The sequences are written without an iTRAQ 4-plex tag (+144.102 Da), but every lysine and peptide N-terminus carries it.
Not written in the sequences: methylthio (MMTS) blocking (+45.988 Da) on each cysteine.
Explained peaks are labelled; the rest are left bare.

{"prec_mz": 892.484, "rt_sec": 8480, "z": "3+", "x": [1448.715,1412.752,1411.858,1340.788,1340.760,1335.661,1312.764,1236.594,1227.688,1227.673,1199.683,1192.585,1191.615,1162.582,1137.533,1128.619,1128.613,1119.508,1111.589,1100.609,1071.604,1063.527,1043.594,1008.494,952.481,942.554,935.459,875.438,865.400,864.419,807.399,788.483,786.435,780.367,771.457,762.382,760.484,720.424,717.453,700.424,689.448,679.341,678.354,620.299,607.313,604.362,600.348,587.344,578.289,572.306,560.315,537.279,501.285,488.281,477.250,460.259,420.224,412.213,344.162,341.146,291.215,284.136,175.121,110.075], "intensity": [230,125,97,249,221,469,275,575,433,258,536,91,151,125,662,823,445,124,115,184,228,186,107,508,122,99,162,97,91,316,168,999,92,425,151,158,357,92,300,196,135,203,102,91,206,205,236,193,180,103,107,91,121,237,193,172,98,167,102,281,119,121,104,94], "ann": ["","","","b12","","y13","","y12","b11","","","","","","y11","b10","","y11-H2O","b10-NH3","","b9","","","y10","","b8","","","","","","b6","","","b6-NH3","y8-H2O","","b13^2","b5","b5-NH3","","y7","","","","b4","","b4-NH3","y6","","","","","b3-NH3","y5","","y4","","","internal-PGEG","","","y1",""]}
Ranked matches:
* RGFVLAPGEGVLVVEDITTTGGSTR, probability 0.99
Modifications: only the fixed ones
Molecular formula: C114[13C]3H195N32[15N]O38
Share of listed intensity explained: 54%
Bond coverage: 16 of 24
Protein: Orotate phosphoribosyltransferase (pyrE, B5EQ26)
Precursor neutral mass: 2674.430 Da
Order not fixed by the main ion series: R1-V4, P7-G8, D16-T18, G22-T24

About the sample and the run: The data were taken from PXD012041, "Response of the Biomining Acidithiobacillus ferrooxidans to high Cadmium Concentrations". In terms of species, the sample is from Acidithiobacillus ferrooxidans ATCC 53993. Conditions of this sample: strain: ATCC 53993; material: cells; itraq mix: control (114), adapted to 100 mM CdSO4 (115), 60 min shock in 75 mM CdSO4 (116). For digestion, trypsin was used. Recorded on TripleTOF 5600.